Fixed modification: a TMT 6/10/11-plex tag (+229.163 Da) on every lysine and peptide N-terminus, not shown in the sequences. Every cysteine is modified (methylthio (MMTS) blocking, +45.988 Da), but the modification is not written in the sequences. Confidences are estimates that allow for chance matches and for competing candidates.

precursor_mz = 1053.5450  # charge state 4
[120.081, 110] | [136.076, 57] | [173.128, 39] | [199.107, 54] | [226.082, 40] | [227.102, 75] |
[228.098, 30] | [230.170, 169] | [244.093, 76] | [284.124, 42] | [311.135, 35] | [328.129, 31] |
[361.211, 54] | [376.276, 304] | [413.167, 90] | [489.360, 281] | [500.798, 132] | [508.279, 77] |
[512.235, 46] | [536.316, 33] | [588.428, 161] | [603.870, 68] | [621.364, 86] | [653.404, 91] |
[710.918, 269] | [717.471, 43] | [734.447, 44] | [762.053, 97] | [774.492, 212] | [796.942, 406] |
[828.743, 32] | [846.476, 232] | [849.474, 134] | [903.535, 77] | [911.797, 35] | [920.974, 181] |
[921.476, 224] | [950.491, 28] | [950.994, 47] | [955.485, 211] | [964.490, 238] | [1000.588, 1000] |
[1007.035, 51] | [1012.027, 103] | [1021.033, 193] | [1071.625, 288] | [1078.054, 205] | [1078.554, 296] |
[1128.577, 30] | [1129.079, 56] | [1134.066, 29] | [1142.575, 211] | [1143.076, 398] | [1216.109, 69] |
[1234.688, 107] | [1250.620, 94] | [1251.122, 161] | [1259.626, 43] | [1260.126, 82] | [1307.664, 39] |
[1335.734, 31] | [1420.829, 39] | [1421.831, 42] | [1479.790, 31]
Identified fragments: y7 1000.588, b10 2+ 796.942, b16 2+ M+1 1143.076, y1 376.276, b15 2+ M+1 1078.554, y8 1071.625, y2 489.360, b8 2+ 710.918, b13 2+ 964.490, b11 2+ 846.476, b12 2+ M+1 921.476, y5 774.492, b13-H2O 2+ 955.485, b16 2+ 1142.575, b15 2+ 1078.054, b14 2+ 1021.033, b12 2+ 920.974, tag ion 230.170, y3 588.428, b18-NH3 2+ 1251.122, b5 849.474, y7 2+ 500.798, imm F 120.081, y9 1234.688, b14-H2O 2+ 1012.027, b18-H2O 2+ 1250.620, b7 2+ 653.404, int. PEGE 413.167, b3 621.364, b18 2+ M+1 1260.126, b2 508.279, y6 903.535, int. NE 244.093, int. PE 227.102, b17 2+ 1216.109, b6 2+ 603.870, imm Y 136.076, int. PE-CO 199.107, b1 361.211, int. PEGEV 512.235, b4 734.447, b18 2+ 1259.626, y4 717.471, b8 M+1 1421.831, int. PEG 284.124, int. NE-H2O 226.082, b19-NH3 2+ 1307.664, b8 1420.829, y8 2+ 536.316, y10 1335.734, y12 1479.790, b16-NH3 2+ 1134.066
Best hit: MFIIDKVDGDVCSLNEFSITGSTYAPEGEVLK (prob. 0.99)
Chemical formula: C179[13C]12H303N38[15N]3O58S3
Calculated monoisotopic mass: 4210.1496 Da
Precursor error: +0.3 ppm
Bonds covered: 28 of 31
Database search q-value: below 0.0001
Source protein: Sarcoplasmic/endoplasmic reticulum calcium ATPase 1 (Atp2a1, Q8R429)
Protein's organism: Mus musculus

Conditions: Material from Mus musculus was analysed. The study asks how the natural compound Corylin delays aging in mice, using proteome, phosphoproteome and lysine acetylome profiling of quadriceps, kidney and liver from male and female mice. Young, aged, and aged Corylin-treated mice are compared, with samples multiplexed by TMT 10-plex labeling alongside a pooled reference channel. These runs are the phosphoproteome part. Sample conditions: strain: C57BL/6J; material: quadriceps muscle; extract: TiO2 phosphopeptide enrichment (acetyl-lysine flow-through); sex: male; mixed groups: young, aged, aged + Corylin, pooled reference. Proteins were digested with trypsin. Measured on Orbitrap Fusion Lumos.